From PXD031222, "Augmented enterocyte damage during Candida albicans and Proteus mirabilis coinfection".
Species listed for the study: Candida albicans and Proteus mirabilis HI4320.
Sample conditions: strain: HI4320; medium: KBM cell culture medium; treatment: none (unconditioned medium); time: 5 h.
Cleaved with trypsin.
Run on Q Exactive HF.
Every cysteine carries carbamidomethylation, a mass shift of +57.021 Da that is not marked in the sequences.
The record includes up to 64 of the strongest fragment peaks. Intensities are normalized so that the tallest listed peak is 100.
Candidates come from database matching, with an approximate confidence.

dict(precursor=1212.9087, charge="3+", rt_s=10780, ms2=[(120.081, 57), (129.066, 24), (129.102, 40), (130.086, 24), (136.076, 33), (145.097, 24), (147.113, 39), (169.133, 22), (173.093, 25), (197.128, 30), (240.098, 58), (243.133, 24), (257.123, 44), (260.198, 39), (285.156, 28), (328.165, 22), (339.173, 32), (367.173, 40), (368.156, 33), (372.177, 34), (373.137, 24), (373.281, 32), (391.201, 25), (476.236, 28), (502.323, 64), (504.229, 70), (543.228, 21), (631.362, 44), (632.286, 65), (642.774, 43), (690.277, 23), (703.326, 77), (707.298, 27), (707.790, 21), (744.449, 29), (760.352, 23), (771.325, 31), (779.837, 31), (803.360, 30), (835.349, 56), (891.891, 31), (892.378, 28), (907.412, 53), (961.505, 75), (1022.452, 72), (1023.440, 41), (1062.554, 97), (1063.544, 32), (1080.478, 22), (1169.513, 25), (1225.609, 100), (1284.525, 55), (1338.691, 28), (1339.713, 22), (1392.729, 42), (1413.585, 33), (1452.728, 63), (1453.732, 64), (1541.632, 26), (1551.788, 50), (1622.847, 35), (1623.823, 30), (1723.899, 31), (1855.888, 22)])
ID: TAGHHQAGFDFDEQQLMTAVNLYTGCLEELLK
Probability: 0.99
Next best: none close
Precursor mass error: +0.5 ppm
Intensity explained: 78%
Bonds covered: 28 of 31
Protein match: Probable aminohydrolase (PMI3674, B4EXM4)
Neutral mass: 3635.704 Da
Order taken from the database: T1-A2, G3-H4, G25-C26
Marked peaks:
y10 1225.609
y9 1062.554
b7 703.326
y8 961.505
b10 1022.452
b5 504.229
b6 632.286
y12 13C 1453.732
y4 502.323
y12 1452.728
imm. F 120.081
b15^2 835.349
b12 1284.525
b9 907.412
y13 1551.788
int QQ 257.123
y5 631.362
b12^2 642.774
b4 367.173
y1-H2O 129.102
y2 260.198
y1 147.113
y14 1622.847
int LEE 372.177
imm. Y 136.076
b13 1413.585
y3 373.281
y15 1723.899
b16^2 891.891
b14^2 771.325
y6 744.449
int AVN 285.156
a5 476.236
y11 1338.691
b13^2 707.298
b14 1541.632
b2 173.093
b11 1169.513
int NLY 391.201
a2 145.097
y1-NH3 130.086
int DEQ 373.137
int LE 243.133
int AG 129.066
b8 760.352